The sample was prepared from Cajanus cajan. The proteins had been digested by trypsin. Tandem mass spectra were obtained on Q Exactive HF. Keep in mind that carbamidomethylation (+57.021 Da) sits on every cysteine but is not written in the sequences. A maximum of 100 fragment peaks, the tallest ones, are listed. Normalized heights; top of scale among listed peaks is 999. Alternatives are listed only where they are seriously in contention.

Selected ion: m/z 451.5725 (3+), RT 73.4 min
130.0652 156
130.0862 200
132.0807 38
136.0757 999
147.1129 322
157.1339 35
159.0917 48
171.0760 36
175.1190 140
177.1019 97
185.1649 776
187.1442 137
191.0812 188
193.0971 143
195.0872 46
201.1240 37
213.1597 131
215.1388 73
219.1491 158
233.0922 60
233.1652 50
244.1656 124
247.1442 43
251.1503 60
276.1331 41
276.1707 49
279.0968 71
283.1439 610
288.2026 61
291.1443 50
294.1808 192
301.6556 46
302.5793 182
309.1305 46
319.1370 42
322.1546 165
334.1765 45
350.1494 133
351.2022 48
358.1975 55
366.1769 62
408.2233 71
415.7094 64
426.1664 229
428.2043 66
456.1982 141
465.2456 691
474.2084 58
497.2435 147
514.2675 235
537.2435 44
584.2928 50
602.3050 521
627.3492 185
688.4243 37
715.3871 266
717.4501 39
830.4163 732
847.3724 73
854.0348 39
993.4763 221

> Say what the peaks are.
130.0862 [y1-17], 136.0757 [Imm-Y], 147.1129 [y1], 185.1649 [a2], 195.0872 [internal HG], 213.1597 [b2], 219.1491 [internal VF-28], 247.1442 [internal VF], 251.1503 [internal LH], 276.1707 [y2-18], 279.0968 [internal YD], 294.1808 [y2], 301.6556 [y6^2], 309.1305 [internal HGGG], 319.1370 [internal GGGF], 334.1765 [y3-17], 351.2022 [y3], 358.1975 [y7^2], 366.1769 [internal DLH], 408.2233 [y4], 415.7094 [y8^2], 426.1664 [internal FYD], 465.2456 [y5], 497.2435 [y9^2], 602.3050 [y6], 715.3871 [y7], 830.4163 [y8], 993.4763 [y9]

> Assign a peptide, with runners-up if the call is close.
LVFYDLHGGGFK
Posterior probability: 99%
Not ruled out: none found

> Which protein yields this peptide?
Lysine--tRNA ligase (KK1_026250, A0A151SAQ9), residues 135 to 146.

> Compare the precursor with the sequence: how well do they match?
The computed m/z is 451.5714; the error is therefore +2.4 ppm.

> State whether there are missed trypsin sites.
No, none.